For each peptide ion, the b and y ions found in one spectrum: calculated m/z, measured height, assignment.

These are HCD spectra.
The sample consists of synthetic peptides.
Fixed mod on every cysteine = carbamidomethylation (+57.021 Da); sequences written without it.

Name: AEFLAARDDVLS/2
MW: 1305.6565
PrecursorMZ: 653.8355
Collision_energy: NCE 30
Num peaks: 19
106.050 6 y_1
201.087 51 b_2
219.134 43 y_2
348.155 40 b_3
461.239 7 b_4
495.238 10 b_9^2+
532.277 4 b_5
544.772 3 b_10^2+
603.314 1 b_6
704.357 7 y_6
759.415 4 b_7
775.394 25 y_7
846.432 53 y_8
874.442 2 b_8
959.516 25 y_9
989.469 73 b_9
1088.537 100 b_10
1106.584 20 y_10
1201.621 5 b_11

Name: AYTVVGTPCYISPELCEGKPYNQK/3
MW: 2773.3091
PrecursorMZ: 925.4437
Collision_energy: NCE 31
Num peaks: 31
147.113 8 y_1
235.108 53 b_2
275.171 5 y_2
336.155 93 b_3
389.214 36 y_3
389.216 36 y_6^2+
435.224 31 b_4
552.278 5 y_4
562.264 4 y_9^2+
649.330 100 y_5
731.853 15 y_12^2+
777.425 13 y_6
831.911 5 y_14^2+
834.447 24 y_7
913.443 14 y_15^2+
949.445 15 b_9
963.489 12 y_8
993.458 10 y_16^2+
1041.985 79 y_17^2+
1092.509 7 y_18^2+
1112.027 9 b_20^2+
1112.508 11 b_10
1121.019 25 y_19^2+
1123.520 21 y_9
1170.554 15 y_20^2+
1225.592 10 b_11
1236.604 15 y_10
1462.699 63 y_12
1549.732 54 y_13
1662.816 13 y_14
1825.879 7 y_15

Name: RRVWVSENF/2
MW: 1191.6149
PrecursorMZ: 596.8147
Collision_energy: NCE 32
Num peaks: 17
166.086 30 y_1
280.129 28 y_2
299.682 8 b_4^2+
313.210 7 b_2
349.216 10 b_5^2+
392.732 16 b_6^2+
409.172 2 y_3
412.278 5 b_3
457.254 100 b_7^2+
496.204 6 y_4
514.275 69 b_8^2+
598.357 5 b_4
697.426 5 b_5
781.352 3 y_6
913.500 10 b_7
1027.543 5 b_8
1036.521 4 y_8

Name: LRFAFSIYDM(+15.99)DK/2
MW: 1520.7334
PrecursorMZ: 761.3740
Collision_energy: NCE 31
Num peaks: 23
147.113 55 y_1
262.140 54 y_2
270.192 16 b_2
409.175 58 y_3
417.261 5 b_3
418.245 2 b_7^2+
488.298 12 b_4
524.202 26 y_4
557.290 3 b_9^2+
635.366 22 b_5
687.265 31 y_5
704.832 5 y_11^2+
722.398 33 b_6
800.349 6 y_6
835.482 65 b_7
887.382 9 y_7
998.546 43 b_8
1034.450 5 y_8
1105.487 4 y_9
1113.573 100 b_9
1252.555 8 y_10
1260.608 9 b_10
1375.635 16 b_11

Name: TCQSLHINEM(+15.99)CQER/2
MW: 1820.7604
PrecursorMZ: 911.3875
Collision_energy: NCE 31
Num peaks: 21
175.119 20 y_1
262.086 40 b_2
390.144 8 b_3
477.176 34 b_4
590.260 10 b_5
592.251 8 y_4
616.761 30 y_9^2+
716.819 8 y_11^2+
727.319 92 b_6
739.286 19 y_5
780.848 26 y_12^2+
840.403 54 b_7
860.864 10 y_13^2+
868.329 20 y_6
954.446 10 b_8
982.372 97 y_7
1083.489 24 b_9
1095.456 70 y_8
1232.515 100 y_9
1345.599 10 y_10
1432.631 9 y_11

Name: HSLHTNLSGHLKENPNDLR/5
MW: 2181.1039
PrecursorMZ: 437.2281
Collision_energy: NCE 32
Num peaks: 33
175.119 25 y_1
225.098 16 b_2
238.124 14 b_4^2+
288.203 100 y_2
288.648 9 b_5^2+
307.666 24 y_5^2+
338.182 11 b_3
345.670 26 b_6^2+
362.181 9 b_10^3+
399.876 4 b_11^3+
402.212 9 b_7^2+
403.230 42 y_3
431.562 2 y_11^3+
442.574 4 b_12^3+
445.728 3 b_8^2+
474.238 11 b_9^2+
475.241 15 b_4
485.588 12 b_13^3+
493.257 3 y_8^2+
517.273 32 y_4
523.602 8 b_14^3+
542.768 24 b_10^2+
576.289 2 b_5
599.310 9 b_11^2+
614.326 11 y_5
618.328 2 y_10^2+
663.357 3 b_12^2+
690.332 5 b_6
727.879 5 b_13^2+
728.369 7 y_6
784.900 2 b_14^2+
857.411 4 y_7
947.469 6 b_9

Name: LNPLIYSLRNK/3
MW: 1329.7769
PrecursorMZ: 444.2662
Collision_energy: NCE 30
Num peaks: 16
147.113 11 y_1
228.134 39 b_2
261.156 4 y_2
325.187 11 b_3
390.722 13 y_6^2+
417.257 4 y_3
438.271 5 b_4
447.264 26 y_7^2+
503.806 19 y_8^2+
530.341 8 y_4
552.332 100 y_9^2+
609.354 10 y_10^2+
617.373 32 y_5
780.436 77 y_6
893.520 62 y_7
1006.604 17 y_8

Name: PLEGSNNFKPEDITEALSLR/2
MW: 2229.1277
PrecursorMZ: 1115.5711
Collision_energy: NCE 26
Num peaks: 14
175.119 5 y_1
375.235 5 y_3
559.356 12 y_5
712.326 5 b_7
859.394 6 b_8
902.531 26 y_8
945.981 39 y_17^2+
987.489 72 b_9
1010.503 30 y_18^2+
1017.557 6 y_9
1067.045 7 y_19^2+
1243.653 100 y_11
1328.612 14 b_12
1371.748 18 y_12

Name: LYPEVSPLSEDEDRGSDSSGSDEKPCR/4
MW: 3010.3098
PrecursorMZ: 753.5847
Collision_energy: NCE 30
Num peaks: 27
175.119 8 y_1
277.155 22 b_2
280.652 5 y_4^2+
345.174 9 y_5^2+
432.202 15 y_3
446.203 3 y_7^2+
560.297 4 y_4
561.746 5 y_10^2+
602.318 4 b_5
689.340 13 y_5
689.350 13 b_6
704.951 9 y_19^3+
769.337 17 y_14^2+
774.996 100 y_21^3+
804.007 87 y_22^3+
837.030 34 y_23^3+
880.044 11 y_24^3+
891.399 7 y_7
912.395 62 y_25^3+
1013.406 6 y_18^2+
1056.922 17 y_19^2+
1113.464 7 y_20^2+
1122.484 6 y_10
1161.991 26 y_21^2+
1161.996 26 b_22^2+
1205.507 18 y_22^2+
1255.041 14 y_23^2+

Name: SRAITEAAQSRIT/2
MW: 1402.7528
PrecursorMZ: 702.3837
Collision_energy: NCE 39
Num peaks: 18
120.066 16 y_1
244.140 52 b_2
315.178 15 b_3
400.717 11 b_8^2+
428.262 12 b_4
476.283 17 y_4
586.313 100 b_11^2+
658.352 51 b_6
675.378 20 y_6
729.389 55 b_7
746.416 39 y_7
800.426 72 b_8
875.458 39 y_8
928.485 39 b_9
976.506 61 y_9
1015.517 16 b_10
1089.590 20 y_10
1160.627 43 y_11

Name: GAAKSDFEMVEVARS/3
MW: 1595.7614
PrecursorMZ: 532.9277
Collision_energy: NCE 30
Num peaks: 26
106.050 4 y_1
129.066 2 b_2
200.103 1 b_3
216.632 1 y_4^2+
262.151 5 y_2
328.198 2 b_4
330.687 3 y_6^2+
333.188 19 y_3
339.166 1 b_7^2+
396.208 2 y_7^2+
403.688 5 b_8^2+
415.230 2 b_5
432.257 43 y_4
469.208 2 b_9^2+
518.742 1 b_10^2+
530.257 6 b_6
561.299 100 y_5
660.367 40 y_6
677.325 15 b_7
734.859 1 y_13^2+
746.367 1 b_14^2+
791.408 17 y_7
806.368 47 b_8
937.408 29 b_9
1036.477 2 b_10
1165.519 2 b_11

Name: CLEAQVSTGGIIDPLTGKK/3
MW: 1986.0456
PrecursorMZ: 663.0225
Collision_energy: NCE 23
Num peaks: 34
147.113 1 y_1
274.122 31 b_2
322.211 20 y_6^2+
332.229 1 y_3
379.724 2 y_7^2+
403.165 16 b_3
433.277 1 y_4
436.266 5 y_8^2+
474.202 6 b_4
492.808 2 y_9^2+
521.319 4 y_10^2+
549.830 6 y_11^2+
600.353 5 y_12^2+
602.260 6 b_5
643.414 15 y_6
643.869 15 y_13^2+
693.404 15 y_14^2+
701.329 9 b_6
757.433 19 y_15^2+
758.441 16 y_7
788.361 2 b_7
792.951 41 y_16^2+
857.473 100 y_17^2+
871.525 16 y_8
889.408 1 b_8
914.015 4 y_18^2+
984.609 1 y_9
1003.451 8 b_10
1041.630 3 y_10
1098.652 6 y_11
1116.535 3 b_11
1199.699 2 y_12
1286.731 2 y_13
1344.646 3 b_13